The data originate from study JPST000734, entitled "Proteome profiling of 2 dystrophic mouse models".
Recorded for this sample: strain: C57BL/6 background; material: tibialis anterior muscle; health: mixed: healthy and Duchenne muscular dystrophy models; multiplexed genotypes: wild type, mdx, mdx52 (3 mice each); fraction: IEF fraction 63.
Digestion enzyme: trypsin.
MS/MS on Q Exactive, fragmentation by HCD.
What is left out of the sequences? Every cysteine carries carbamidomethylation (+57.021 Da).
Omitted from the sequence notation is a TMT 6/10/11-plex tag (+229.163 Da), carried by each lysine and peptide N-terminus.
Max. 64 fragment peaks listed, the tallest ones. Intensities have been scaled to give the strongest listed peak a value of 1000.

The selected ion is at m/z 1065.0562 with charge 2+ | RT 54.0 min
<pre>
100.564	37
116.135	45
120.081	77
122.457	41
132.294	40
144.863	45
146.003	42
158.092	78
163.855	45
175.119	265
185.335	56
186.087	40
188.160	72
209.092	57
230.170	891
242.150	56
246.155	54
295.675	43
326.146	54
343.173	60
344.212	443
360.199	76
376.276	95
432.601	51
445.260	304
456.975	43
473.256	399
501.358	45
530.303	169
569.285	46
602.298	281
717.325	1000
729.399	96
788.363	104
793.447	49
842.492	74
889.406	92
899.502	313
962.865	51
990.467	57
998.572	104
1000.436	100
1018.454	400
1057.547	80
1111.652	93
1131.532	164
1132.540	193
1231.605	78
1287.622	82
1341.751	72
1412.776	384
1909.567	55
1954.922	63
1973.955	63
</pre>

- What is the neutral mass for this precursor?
  Evaluating 2 × (m/z − 1.00728) gives 2128.098 Da.

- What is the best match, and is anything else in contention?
  NEEDATELVGLAQAVNAR
Estimated confidence: confident
Not ruled out: none

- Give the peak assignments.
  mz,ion
158.092,y1-NH3
175.119,y1
186.087,int NA
230.170,intact tag
242.150,int GLA
246.155,y2
343.173,y3-NH3
344.212,b1
360.199,y3
445.260,a2
473.256,b2
530.303,y5
602.298,b3
717.325,b4
729.399,y7
788.363,b5
842.492,y8
889.406,b6
899.502,y9
998.572,y10
1000.436,b7-H2O
1018.454,b7
1111.652,y11
1131.532,b8
1132.540,b8 iso1
1287.622,b10
1341.751,y13
1412.776,y14

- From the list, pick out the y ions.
  y1, y2, y3, y5, y7, y8, y9, y10, y11, y13 and y14.